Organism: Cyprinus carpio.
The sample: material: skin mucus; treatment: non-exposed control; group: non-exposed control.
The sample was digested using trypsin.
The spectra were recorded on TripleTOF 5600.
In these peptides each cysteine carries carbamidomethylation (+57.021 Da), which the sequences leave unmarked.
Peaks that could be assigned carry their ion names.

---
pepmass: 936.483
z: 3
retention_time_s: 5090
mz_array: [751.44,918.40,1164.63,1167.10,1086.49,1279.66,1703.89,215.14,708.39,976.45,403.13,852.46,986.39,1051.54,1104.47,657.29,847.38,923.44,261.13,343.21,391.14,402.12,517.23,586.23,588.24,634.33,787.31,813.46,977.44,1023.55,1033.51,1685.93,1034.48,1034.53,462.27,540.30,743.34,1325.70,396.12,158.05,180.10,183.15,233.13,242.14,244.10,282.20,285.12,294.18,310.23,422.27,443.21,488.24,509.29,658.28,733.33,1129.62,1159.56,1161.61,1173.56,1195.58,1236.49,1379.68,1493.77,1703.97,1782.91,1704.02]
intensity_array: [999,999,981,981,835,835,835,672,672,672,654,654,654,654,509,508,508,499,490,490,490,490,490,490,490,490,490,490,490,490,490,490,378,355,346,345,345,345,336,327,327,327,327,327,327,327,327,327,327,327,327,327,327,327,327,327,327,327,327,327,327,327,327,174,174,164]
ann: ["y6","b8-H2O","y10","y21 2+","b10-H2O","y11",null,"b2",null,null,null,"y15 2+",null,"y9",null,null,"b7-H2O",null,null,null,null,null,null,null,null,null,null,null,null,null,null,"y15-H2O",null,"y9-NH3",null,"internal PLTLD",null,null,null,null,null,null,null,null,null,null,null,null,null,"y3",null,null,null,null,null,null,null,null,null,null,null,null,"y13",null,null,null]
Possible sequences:
1. LTLM[+15.9949]CETAPAPLTLDLQGDLESFKK	0.90
Elemental formula: C123H203N29O41S2
Calculated monoisotopic mass: 2806.4133 Da
Backbone bonds with an ion: 9 of 24
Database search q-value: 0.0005
Precursor neutral mass: 2806.427 Da
Stretches of unproven order: L1-T2, L3-M4, C5-A10, P11-L12, T13-L14, Q17-D19, L20-S22, F23-K25